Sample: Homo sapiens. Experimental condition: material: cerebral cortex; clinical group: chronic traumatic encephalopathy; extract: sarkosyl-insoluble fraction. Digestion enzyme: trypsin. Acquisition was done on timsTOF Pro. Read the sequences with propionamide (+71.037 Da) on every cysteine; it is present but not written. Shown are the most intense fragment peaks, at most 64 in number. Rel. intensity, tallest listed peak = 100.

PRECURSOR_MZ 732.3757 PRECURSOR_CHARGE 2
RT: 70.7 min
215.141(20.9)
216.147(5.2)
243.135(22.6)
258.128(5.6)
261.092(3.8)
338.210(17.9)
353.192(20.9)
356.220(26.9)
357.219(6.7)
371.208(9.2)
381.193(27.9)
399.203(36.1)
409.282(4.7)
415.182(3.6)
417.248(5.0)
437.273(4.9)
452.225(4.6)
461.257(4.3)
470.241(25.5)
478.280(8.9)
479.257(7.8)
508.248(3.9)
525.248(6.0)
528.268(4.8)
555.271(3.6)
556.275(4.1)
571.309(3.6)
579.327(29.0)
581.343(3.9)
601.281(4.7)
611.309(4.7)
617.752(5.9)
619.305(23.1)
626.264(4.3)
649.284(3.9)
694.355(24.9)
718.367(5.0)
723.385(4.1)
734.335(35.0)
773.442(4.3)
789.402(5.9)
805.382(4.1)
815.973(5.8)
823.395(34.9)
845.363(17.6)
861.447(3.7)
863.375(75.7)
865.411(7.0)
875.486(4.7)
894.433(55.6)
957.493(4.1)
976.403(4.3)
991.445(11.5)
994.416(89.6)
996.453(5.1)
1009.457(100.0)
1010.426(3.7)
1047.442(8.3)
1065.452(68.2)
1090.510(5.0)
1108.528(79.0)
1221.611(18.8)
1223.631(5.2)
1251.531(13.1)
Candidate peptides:
1) ELIVDAEDTW[+3.9949]IR	0.85
PTMs: oxidation to kynurenine on W10
Mass error: +4.4 ppm
Cleavages seen: 8 of 11
Protein match: Tenascin-R (TNR, Q92752)
Location: 1084-1095
Protein's organism: Homo sapiens
Precursor neutral mass: 1462.737 Da
Residues whose order the peaks leave open: E1-L2, W10-R12
Fragment assignments:
ion	m/z
a2	215.141
b2	243.135
b3-H2O	338.210
b3	356.220
int VDAE	415.182
b4-H2O	437.273
y3-NH3	461.257
y3	478.280
y4	579.327
y10²⁺	611.309
y5	694.355
y6-H2O	805.382
y6	823.395
y7	894.433
y8-H2O	991.445
y8	1009.457
y9-H2O	1090.510
y9	1108.528
y10	1221.611